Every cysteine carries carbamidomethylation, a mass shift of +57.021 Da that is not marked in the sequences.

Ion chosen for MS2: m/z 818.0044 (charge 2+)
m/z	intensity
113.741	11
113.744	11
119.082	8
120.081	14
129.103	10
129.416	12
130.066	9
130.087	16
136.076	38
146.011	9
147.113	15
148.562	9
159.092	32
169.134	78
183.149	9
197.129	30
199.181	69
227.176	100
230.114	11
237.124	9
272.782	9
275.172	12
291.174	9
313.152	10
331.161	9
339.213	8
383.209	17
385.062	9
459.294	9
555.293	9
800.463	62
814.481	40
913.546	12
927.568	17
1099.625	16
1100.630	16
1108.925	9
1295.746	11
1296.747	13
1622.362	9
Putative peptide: LLLPVWLGNGLALQK
Assignment confidence: secure
Mods: none; Explained intensity: 64%; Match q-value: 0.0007; Observed mass: 1633.994 Da; Residues whose order the peaks leave open: P4-V5, G8-L11, A12-L13
Ion assignments:
113.741	11	?
113.744	11	?
119.082	8	?
120.081	14	?
129.103	10	y1-H2O
129.416	12	?
130.066	9	?
130.087	16	y1-NH3
136.076	38	?
146.011	9	?
147.113	15	y1
148.562	9	?
159.092	32	Imm-W
169.134	78	internal PV-CO
183.149	9	?
197.129	30	internal PV
199.181	69	a2
227.176	100	b2
230.114	11	?
237.124	9	?
272.782	9	?
275.172	12	y2
291.174	9	?
313.152	10	?
331.161	9	?
339.213	8	?
383.209	17	internal PVW
385.062	9	?
459.294	9	y4
555.293	9	?
800.463	62	y8
814.481	40	?
913.546	12	y9
927.568	17	?
1099.625	16	y10
1100.630	16	y10 isotope
1108.925	9	?
1295.746	11	y12
1296.747	13	y12 isotope
1622.362	9	?

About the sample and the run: Proteolysis was carried out with trypsin. Tandem mass spectra were obtained on Q Exactive.